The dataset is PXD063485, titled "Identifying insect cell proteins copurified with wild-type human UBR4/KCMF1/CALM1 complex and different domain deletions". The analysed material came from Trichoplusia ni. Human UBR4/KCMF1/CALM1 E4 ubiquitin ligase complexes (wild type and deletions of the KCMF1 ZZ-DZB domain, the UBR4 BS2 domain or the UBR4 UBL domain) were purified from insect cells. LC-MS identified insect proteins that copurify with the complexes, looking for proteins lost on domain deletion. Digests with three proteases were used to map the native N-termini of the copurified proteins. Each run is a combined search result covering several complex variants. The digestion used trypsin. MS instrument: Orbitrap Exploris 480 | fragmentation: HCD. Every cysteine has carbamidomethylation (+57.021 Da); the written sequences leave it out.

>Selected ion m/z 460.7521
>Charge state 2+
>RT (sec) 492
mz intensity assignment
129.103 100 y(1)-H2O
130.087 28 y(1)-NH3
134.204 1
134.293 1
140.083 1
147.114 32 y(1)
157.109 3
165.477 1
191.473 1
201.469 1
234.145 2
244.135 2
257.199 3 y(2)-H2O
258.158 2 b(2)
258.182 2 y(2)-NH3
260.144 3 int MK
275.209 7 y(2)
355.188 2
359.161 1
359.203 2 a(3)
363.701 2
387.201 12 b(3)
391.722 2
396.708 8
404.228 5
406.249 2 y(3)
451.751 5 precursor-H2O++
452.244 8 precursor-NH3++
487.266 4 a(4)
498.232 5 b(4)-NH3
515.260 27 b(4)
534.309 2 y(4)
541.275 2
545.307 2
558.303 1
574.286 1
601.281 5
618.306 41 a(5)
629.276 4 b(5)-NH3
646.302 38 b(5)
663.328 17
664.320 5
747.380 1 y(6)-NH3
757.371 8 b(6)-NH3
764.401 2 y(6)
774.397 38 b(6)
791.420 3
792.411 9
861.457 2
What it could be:
1. RTEQMKK (prob. 99%)
Cleavages seen: 6 of 6; Protein: Eukaryotic translation initiation factor 3 subunit B (LOC113494682, A0A7E5VL21); Residues: 635-641; Observed mass: 919.490 Da